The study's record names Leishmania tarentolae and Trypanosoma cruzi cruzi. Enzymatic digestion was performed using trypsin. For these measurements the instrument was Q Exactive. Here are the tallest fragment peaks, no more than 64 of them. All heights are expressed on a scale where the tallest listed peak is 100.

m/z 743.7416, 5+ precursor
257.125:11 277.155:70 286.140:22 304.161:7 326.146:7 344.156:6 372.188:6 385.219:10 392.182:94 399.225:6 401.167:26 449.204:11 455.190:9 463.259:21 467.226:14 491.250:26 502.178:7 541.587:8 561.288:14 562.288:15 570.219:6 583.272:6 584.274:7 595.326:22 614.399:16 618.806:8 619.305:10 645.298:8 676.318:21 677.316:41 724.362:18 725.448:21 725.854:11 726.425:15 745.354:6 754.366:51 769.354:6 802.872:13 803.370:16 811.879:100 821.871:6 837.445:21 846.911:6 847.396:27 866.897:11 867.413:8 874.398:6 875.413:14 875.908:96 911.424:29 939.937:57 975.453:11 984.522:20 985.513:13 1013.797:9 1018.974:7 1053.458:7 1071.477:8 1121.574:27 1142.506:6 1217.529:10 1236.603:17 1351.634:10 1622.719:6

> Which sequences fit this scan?
YIDVADPNNEKASSSSSAGAGAN(deam)GVDDHFLEKYER 99%

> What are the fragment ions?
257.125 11 int AGAG
277.155 70 b2
286.140 22 int DVA
304.161 7 y2
326.146 7 int PNN
344.156 6 unknown
372.188 6 int NEK
385.219 10 unknown
392.182 94 b3
399.225 6 int IDVA
401.167 26 int DVAD
449.204 11 unknown
455.190 9 int PNNE
463.259 21 a4
467.226 14 y3
491.250 26 b4
502.178 7 unknown
541.587 8 y13(3+)
561.288 14 y8(2+)
562.288 15 b5
570.219 6 unknown
583.272 6 unknown
584.274 7 y15(3+)
595.326 22 y4
614.399 16 unknown
618.806 8 y9(2+)
619.305 10 y9(2+)+i
645.298 8 unknown
676.318 21 y10(2+)
677.316 41 b6
724.362 18 y5
725.448 21 unknown
725.854 11 y11(2+)
726.425 15 unknown
745.354 6 y12-18(2+)
754.366 51 y12(2+)
769.354 6 unknown
802.872 13 y13-18(2+)
803.370 16 y13-17(2+)
811.879 100 y13(2+)
821.871 6 unknown
837.445 21 y6
846.911 6 unknown
847.396 27 y14(2+)
866.897 11 y15-18(2+)
867.413 8 unknown
874.398 6 b17-18(2+)
875.413 14 unknown
875.908 96 y15(2+)
911.424 29 y16(2+)
939.937 57 y17(2+)
975.453 11 y18(2+)
984.522 20 y7
985.513 13 unknown
1013.797 9 unknown
1018.974 7 y19(2+)
1053.458 7 unknown
1071.477 8 unknown
1121.574 27 y8
1142.506 6 unknown
1217.529 10 unknown
1236.603 17 y9
1351.634 10 y10
1622.719 6 unknown

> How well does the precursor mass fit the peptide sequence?
Calculation gives m/z 743.7416, hence an error of 0.0 ppm.

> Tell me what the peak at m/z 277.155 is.
m/z: 277.155 | Ion: b2 | Description: the first 2 residues (YI), charge 1+

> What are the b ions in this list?
b2, b3, b4, b5 and b6.

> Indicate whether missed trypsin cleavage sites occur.
Number missed: 2, directly after K11 and K32.